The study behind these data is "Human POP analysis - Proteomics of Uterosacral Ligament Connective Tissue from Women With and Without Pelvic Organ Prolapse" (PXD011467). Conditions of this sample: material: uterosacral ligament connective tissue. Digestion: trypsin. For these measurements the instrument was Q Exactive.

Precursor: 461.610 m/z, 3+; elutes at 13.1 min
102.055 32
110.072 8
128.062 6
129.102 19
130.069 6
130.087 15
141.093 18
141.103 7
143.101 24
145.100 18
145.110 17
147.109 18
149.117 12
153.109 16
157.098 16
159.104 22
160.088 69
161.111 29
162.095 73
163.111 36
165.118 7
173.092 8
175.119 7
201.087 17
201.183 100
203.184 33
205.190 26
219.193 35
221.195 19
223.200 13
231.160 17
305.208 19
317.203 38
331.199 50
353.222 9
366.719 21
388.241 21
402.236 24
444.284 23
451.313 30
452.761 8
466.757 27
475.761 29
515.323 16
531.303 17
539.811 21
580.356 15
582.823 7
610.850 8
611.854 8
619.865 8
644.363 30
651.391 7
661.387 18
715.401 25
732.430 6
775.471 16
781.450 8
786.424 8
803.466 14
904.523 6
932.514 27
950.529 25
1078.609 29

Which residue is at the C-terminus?
Residue: lysine (K).

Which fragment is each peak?
  451.313 y1 +K[+304.2054]
  580.356 y2 +E
  651.391 y3 +A
  231.160 b1++ +[+304.2054]-R
  661.387 b3 +AE
  331.199 b3++
  732.430 b4 +A
  366.719 b4++
  803.466 b5 +A
  402.236 b5++
  932.514 b6 +E
  466.757 b6++
  317.203 y3-H2O++
  452.761 y6-H2O++
  515.323 b2-NH3
  644.363 b3-NH3
  715.401 b4-NH3
  775.471 a5
  102.055 immonium E

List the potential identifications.
[+304.2054]-RAEAAEK[+304.2054] (high)

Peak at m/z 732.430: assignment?
The identity of the m/z 732.430 peak is b4: the first 4 residues (RAEA), charge 1+.

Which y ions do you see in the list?
y1, y2 and y3.